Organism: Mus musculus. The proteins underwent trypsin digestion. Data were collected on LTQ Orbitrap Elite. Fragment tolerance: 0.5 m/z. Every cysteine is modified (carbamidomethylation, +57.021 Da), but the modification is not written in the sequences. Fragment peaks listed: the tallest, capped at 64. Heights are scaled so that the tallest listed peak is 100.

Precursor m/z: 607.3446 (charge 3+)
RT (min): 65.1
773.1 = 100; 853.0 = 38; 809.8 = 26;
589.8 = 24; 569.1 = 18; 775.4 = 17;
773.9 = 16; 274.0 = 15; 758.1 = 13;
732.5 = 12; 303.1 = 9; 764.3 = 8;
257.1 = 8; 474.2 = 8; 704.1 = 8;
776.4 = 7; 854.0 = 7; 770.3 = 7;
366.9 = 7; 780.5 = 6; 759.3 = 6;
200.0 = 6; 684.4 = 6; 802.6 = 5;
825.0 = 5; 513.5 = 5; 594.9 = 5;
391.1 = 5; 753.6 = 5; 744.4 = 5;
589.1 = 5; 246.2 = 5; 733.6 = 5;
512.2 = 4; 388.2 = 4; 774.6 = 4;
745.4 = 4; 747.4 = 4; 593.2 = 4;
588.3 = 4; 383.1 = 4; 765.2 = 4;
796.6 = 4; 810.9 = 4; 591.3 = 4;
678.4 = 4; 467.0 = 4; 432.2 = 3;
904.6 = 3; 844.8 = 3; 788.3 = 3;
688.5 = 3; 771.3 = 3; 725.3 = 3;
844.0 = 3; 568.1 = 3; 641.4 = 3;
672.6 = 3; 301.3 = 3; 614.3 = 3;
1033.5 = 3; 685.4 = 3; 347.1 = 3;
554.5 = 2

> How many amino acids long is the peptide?
A total of 16 residues.

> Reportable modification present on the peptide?
No, nothing to report.

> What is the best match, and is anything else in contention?
LTGIKKFQEAVEEVTK (99%)

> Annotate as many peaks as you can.
b5²⁺ at 257.1, y5²⁺ at 303.1, y3 at 347.1, b5 at 513.5, b6 at 641.4, y7 at 775.4, y7+i at 776.4

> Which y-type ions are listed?
y3, y5 and y7.

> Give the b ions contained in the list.
b5 and b6.